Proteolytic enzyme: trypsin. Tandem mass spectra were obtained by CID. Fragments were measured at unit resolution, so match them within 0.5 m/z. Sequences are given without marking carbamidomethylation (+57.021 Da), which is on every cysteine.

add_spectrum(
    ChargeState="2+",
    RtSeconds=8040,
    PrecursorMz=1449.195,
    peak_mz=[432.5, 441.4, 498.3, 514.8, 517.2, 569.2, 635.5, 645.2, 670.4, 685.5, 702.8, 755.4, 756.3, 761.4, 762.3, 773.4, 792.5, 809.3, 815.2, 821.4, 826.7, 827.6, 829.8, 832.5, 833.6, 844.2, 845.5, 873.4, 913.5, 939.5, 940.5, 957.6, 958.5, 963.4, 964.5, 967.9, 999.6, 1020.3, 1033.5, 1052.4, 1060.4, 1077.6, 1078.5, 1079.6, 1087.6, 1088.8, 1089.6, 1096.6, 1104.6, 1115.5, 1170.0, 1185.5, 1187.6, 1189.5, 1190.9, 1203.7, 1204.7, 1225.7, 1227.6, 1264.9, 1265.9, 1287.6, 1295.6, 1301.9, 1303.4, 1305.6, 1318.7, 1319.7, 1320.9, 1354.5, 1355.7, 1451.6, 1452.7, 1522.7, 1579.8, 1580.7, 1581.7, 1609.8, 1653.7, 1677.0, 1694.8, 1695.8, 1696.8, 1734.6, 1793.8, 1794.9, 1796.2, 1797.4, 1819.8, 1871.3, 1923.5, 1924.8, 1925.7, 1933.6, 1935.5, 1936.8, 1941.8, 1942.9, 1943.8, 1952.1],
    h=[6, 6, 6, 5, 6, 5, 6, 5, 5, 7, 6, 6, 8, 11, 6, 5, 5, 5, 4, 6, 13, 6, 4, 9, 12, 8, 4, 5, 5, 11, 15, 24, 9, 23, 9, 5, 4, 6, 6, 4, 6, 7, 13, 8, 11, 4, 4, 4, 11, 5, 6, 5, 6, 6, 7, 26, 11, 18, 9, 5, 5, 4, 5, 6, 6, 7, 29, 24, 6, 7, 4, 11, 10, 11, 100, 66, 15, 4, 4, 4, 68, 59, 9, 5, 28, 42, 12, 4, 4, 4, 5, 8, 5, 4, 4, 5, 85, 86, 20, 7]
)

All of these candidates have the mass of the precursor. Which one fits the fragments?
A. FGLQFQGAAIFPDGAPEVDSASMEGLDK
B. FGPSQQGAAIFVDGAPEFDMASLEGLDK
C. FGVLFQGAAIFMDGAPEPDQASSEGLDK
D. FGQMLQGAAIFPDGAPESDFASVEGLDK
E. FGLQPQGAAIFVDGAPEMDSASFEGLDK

B: FGPSQQGAAIFVDGAPEFDMASLEGLDK. Matched b and y ions: 5 for A, 23 for B, 2 for C, 6 for D and 2 for E.

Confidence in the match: firm, 99%
Annotated peaks: y15 (1579.8), y16 (1694.8), y15 13C (1580.7), y16 13C (1695.8), b13 (1318.7), y17 (1793.8), b12 (1203.7), b13 13C (1319.7), b10 (957.6), y9 (963.4), y11 (1225.7), b10-NH3 (940.5), y10 (1078.5), b11-NH3 (1087.6), y7 (761.4), b11 (1104.6), b12 13C (1204.7), y14 (1522.7), b10-H2O (939.5), y13 (1451.6), y13 13C (1452.7), y8 (832.5), b10 13C (958.5), y9 13C (964.5), y10 13C (1079.6), b8-NH3 (756.3), y12 (1354.5), b5 (517.2), y10-H2O (1060.4), y7 13C (762.3), b8-H2O (755.4), b8 (773.4), b6 (645.2), b18 (1819.8)